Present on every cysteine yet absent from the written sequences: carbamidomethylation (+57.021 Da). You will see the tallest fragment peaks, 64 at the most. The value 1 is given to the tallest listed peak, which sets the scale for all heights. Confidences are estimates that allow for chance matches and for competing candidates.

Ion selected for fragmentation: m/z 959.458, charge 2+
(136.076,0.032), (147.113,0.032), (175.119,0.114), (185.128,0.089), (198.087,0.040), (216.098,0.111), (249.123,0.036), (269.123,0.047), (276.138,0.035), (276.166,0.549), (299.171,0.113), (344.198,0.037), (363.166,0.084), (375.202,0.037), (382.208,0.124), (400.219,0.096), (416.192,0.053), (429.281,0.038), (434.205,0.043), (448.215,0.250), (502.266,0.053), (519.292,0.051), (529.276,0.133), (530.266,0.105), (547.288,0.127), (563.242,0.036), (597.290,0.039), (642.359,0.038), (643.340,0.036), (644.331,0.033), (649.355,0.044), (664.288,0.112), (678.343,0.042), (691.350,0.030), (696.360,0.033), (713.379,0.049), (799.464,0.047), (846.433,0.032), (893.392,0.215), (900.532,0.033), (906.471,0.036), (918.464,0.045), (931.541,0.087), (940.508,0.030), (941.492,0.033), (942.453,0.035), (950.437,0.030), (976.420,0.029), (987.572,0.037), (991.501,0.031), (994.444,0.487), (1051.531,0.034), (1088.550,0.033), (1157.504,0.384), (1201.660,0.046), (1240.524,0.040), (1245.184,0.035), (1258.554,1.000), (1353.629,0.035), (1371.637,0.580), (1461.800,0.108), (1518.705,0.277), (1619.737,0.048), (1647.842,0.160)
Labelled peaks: immonium Y 136.08 | y1+ 175.12 | b2+ 185.13 | internal-NT-H2O 198.09 | internal-NT 216.10 | internal-TF 249.12 | y2+ 276.17 | b3+ 299.17 | internal-NTF 363.17 | b4-H2O+ 382.21 | b4+ 400.22 | internal-ANTF 434.21 | y4+ 448.22 | a5+ 519.29 | b5-H2O+ 529.28 | b5-NH3+ 530.27 | b5+ 547.29 | y5+ 563.24 | b6-H2O+ 642.36 | b6-NH3+ 643.34 | y6+ 664.29 | y8+ 893.39 | b8-H2O+ 906.47 | y9+ 994.44 | y10+ 1157.50 | y11+ 1258.55 | y12-H2O+ 1353.63 | y12+ 1371.64 | y13+ 1518.71
Plausible peptides:
1. LANTFITYTTQTDGDTR 99%
Modifications: none
Molecular formula: C82H128N22O31
Calculated monoisotopic mass: 1916.9116 Da
Explained intensity: 77%
Cleavages seen: 13 of 16
Protein's organism: Homo sapiens
Precursor neutral mass: 1916.901 Da
Stretches of unproven order: L1-A2, T10-Q11, G14-D15

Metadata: Biological source: Homo sapiens. Sample details: run type: fraction series; strain: Hep3B; material: cells; health: hepatocellular carcinoma; method: Q Exactive, data-dependent LC-MS/MS; fraction: fraction 9. Method used for fragmentation: HCD.